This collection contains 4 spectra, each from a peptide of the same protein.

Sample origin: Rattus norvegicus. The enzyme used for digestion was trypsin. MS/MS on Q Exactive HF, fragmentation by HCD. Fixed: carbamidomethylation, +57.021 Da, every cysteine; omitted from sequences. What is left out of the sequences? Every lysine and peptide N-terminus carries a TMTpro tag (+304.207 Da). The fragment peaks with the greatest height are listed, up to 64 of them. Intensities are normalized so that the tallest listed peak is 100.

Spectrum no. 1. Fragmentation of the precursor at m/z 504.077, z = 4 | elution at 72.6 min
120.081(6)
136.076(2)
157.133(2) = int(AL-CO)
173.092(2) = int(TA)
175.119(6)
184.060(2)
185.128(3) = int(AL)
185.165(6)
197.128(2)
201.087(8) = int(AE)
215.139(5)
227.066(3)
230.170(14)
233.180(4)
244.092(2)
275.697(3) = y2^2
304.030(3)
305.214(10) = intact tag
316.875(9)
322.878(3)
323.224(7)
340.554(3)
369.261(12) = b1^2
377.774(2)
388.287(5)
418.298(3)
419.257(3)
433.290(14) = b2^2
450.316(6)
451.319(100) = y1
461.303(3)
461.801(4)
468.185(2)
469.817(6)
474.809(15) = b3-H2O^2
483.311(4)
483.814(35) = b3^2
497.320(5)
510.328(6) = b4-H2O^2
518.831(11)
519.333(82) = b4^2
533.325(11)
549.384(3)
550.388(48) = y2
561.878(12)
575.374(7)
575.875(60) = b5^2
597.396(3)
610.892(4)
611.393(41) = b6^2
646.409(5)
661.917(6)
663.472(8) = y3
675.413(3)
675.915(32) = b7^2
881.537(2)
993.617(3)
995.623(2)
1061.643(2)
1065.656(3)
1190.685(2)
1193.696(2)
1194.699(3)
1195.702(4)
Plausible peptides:
1) KQTALAELVK, probability 99%

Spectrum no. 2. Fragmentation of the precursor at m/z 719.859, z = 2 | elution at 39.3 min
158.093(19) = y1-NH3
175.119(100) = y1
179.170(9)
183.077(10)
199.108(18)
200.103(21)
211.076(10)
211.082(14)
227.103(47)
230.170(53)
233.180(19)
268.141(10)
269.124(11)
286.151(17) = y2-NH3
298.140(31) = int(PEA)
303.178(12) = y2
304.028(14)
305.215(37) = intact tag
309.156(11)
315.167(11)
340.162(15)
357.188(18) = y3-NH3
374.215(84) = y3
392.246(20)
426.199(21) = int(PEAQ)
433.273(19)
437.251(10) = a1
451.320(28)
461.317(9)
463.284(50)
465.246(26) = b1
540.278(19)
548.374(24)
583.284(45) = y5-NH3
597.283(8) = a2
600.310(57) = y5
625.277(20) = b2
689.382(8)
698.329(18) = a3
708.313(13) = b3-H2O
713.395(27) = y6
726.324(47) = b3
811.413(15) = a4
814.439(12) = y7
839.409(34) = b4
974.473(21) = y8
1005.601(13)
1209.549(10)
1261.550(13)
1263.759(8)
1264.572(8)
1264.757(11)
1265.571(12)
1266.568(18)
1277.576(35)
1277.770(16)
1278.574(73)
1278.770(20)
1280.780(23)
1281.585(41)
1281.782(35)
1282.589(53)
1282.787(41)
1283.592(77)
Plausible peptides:
1) CCTLPEAQR, probability 99%

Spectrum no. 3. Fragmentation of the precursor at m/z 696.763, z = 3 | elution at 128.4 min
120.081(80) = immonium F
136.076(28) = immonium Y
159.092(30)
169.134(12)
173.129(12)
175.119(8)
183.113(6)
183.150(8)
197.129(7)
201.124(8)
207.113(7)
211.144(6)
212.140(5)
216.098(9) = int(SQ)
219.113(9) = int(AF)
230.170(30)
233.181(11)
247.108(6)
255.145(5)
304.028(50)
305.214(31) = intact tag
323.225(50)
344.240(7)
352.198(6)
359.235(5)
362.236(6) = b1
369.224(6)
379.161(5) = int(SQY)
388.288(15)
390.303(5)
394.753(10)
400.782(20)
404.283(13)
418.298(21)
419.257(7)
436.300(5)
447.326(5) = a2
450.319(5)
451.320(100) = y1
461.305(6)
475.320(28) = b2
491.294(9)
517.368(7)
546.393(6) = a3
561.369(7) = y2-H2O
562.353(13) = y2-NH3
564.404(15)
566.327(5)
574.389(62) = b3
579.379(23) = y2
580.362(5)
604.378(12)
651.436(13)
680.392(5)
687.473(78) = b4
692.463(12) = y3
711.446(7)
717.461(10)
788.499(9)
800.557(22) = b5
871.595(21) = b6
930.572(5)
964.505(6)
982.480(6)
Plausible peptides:
1) GLVLIAFSQYLQK, probability 99%

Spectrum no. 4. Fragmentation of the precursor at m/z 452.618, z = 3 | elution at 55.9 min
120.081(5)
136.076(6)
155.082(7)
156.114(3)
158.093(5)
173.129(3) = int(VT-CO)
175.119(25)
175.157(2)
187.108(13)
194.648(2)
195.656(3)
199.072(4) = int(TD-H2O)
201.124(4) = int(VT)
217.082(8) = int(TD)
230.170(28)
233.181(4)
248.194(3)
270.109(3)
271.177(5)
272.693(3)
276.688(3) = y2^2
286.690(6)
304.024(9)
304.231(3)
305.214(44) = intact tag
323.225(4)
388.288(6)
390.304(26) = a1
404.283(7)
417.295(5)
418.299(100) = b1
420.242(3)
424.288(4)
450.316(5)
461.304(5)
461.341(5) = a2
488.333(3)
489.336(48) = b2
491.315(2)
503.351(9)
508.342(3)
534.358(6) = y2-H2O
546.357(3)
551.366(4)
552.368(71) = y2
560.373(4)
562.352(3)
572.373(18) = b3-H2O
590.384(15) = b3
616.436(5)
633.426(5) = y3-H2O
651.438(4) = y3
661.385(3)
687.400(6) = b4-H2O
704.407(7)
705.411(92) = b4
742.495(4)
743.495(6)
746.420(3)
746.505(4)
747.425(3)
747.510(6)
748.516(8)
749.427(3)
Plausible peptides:
1) LATDVTK, probability 90%

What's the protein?
Albumin (Alb, P02770).

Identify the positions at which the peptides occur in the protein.
GLVLIAFSQYLQK (45-57), LATDVTK (258-264), CCTLPEAQR (461-469), KQTALAELVK (549-558).

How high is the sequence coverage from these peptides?
They account for 39 of the protein's 608 residues (6%).